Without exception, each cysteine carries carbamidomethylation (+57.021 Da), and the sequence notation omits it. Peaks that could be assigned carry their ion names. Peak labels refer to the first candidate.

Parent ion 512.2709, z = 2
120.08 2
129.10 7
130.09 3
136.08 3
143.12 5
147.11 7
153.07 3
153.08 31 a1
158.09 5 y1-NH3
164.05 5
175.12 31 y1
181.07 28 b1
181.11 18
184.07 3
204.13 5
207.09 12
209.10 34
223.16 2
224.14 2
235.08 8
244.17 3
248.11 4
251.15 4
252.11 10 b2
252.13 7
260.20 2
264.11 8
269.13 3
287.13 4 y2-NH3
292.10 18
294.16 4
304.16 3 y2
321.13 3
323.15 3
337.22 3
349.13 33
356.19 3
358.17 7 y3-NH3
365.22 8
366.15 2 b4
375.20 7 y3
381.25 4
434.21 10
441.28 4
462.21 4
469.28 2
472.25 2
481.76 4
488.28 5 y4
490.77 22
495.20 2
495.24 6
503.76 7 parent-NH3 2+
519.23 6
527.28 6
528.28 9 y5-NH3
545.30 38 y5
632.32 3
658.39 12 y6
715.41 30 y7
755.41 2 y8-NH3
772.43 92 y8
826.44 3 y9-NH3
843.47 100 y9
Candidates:
  (+43.01)-HAGGLGLAER, probability 0.99
Bond coverage: 9 of 9; Source protein: Phospholipid phosphatase-related protein type 3 (PLPPR3, Q6T4P5); Location: 689-698; Species: Homo sapiens

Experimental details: Origin (species): Homo sapiens. Conditions of this sample: clinical group: histologically normal; time: fetal; material: brain; extract: basic reversed-phase peptide fractionation; method: basic reversed-phase fractionation, LTQ Orbitrap Elite; fraction: 19. Protease: trypsin. Peptides were fragmented with HCD.